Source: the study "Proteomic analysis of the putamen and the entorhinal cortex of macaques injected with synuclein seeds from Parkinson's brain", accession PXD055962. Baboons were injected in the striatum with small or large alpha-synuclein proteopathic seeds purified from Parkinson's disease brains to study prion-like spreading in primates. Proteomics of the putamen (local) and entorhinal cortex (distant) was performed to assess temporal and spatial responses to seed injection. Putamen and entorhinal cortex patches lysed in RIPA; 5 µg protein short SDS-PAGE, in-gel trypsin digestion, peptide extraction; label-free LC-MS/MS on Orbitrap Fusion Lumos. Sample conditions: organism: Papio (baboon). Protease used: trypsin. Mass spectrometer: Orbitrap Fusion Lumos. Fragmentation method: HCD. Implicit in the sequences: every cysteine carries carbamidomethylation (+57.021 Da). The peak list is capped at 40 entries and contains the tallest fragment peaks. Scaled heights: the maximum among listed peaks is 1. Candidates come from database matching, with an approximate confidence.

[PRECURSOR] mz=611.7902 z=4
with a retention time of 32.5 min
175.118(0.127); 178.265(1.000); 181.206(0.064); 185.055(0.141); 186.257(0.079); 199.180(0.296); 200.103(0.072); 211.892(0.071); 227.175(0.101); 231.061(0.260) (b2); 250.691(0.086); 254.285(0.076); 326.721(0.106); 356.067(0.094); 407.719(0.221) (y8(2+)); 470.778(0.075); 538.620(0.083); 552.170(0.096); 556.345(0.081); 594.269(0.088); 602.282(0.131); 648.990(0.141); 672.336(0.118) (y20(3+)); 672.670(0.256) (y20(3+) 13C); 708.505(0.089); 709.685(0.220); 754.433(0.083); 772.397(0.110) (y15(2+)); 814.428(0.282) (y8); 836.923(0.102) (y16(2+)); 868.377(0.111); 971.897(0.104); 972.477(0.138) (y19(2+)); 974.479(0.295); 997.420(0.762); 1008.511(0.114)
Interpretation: DDAQAAEAEASKKDEAPVADGVEK, 90%
Molecular formula: C100H162N28O43 | Monoisotopic mass: 2443.1351 Da | Mass error: -1.4 ppm | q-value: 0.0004 | Order not shown by the fragments: A3-Q4, A6-A8, A10-A16, P17-K24